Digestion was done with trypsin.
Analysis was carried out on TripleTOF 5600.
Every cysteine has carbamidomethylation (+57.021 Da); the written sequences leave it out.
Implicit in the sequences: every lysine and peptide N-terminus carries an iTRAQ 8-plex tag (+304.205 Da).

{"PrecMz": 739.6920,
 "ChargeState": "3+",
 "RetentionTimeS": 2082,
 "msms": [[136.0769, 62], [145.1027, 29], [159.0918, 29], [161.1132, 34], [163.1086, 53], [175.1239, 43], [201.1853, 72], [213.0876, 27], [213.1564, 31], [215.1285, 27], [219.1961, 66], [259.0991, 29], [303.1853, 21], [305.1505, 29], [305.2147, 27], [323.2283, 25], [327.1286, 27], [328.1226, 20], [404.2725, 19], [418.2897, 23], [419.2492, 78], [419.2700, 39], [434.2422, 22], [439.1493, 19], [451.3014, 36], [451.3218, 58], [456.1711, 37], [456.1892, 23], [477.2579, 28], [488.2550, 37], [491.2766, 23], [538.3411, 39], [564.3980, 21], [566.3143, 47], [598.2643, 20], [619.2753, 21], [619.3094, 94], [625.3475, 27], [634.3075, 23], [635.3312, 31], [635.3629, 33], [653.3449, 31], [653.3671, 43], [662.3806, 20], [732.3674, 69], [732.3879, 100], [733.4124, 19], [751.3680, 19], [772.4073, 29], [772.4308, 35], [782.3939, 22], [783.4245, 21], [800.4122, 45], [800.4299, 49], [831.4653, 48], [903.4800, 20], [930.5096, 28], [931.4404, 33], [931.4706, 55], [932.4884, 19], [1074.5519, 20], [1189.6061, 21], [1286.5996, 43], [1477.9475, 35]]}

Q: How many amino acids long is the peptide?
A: 16 residues in total.

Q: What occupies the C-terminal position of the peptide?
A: R, arginine.

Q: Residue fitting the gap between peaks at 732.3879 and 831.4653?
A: The gap equals 99.0774 and corresponds to valine (V), which has a residue mass of 99.0684.

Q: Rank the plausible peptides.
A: NFSFMPDNEVIMAQNR [secure, 99%]

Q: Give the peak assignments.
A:
732.3879,y6
619.3094,y5
419.2492,b1
931.4706,b5
800.4299,b4
831.4653,y7
566.3143,b2
1286.5996,y11
538.3411,a2
488.2550,y4
772.4308,a4
653.3449,b3
305.2147,cleaved tag
903.4800,a5
1074.5519,y9

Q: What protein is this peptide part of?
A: SWI/SNF-like complex subunit BAF250 C-terminal domain-containing protein (Ahy_A02g008807, A0A445EF83), residues 225 to 240; it is shared, with other genes numbering 1.